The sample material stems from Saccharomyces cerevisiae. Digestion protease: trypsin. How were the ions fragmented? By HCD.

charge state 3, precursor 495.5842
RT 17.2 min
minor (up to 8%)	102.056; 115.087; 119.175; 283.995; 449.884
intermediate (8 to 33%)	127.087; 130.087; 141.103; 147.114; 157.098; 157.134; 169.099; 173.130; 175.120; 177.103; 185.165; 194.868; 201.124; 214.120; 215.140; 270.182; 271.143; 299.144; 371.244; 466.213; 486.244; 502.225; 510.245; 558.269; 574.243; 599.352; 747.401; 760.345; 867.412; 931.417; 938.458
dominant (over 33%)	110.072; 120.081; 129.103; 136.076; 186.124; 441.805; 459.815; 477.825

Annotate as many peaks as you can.
175.120 y_1, 574.243 y_4, 760.345 y_6, 931.417 y_8, 466.213 y_8^2, 558.269 y_10^2, 214.120 b_2, 271.143 b_3, 510.245 y_4-CH4SO, 867.412 y_8-CH4SO, 186.124 a_2, 270.182 internal GVL, 110.072 imm(H)

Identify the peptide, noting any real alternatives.
1. NVGVLAGNSVHM(+15.99)DR (almost certain, 99%)

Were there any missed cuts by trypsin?
No, none.

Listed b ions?
b2 and b3.

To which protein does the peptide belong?
Oligoribonuclease, mitochondrial (REX2, P54964), residues 155 to 168.